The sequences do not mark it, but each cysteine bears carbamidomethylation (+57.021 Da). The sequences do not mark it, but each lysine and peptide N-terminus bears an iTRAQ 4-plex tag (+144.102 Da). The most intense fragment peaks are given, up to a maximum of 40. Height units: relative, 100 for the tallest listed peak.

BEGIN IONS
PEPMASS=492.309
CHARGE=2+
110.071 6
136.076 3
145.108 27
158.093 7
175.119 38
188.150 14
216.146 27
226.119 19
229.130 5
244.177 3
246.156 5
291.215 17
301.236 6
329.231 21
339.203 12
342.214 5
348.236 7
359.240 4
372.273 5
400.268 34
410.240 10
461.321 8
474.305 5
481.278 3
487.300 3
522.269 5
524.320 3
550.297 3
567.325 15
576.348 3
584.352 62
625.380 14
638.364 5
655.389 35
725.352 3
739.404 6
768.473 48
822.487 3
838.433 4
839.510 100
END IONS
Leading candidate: ALAPQLAR [0.99]
Modifications: only the fixed ones
Chemical formula: C41[13C]3H78N13[15N]O11
Theoretical neutral mass: 982.6045 Da
Protein match: Sepiapterin reductase (Spr, Q64105)
Protein's organism: Mus musculus
Precursor neutral mass: 982.603 Da
Order not shown by the fragments: none
Fragment assignments: 175.119 is y1, 246.156 is y2, 359.240 is y3, 487.300 is y4, 584.352 is y5, 655.389 is y6, 768.473 is y7, 216.146 is b1, 329.231 is b2, 400.268 is b3, 625.380 is b5, 158.093 is y1-NH3, 229.130 is y2-NH3, 342.214 is y3-NH3, 567.325 is y5-NH3, 638.364 is y6-NH3, 188.150 is a1, 301.236 is a2, 372.273 is a3, 226.119 is internal-PQ, 339.203 is internal-PQL, 410.240 is internal-LAPQ, 145.108 is whole tag

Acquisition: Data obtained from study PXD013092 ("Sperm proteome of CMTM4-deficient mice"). Derived from Mus musculus. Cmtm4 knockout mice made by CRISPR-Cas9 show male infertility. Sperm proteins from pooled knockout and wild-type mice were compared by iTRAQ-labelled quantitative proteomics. Sample conditions: material: sperm; itraq mix: Cmtm4 knockout and wild type. Proteins were proteolysed with trypsin. MS used: Q Exactive.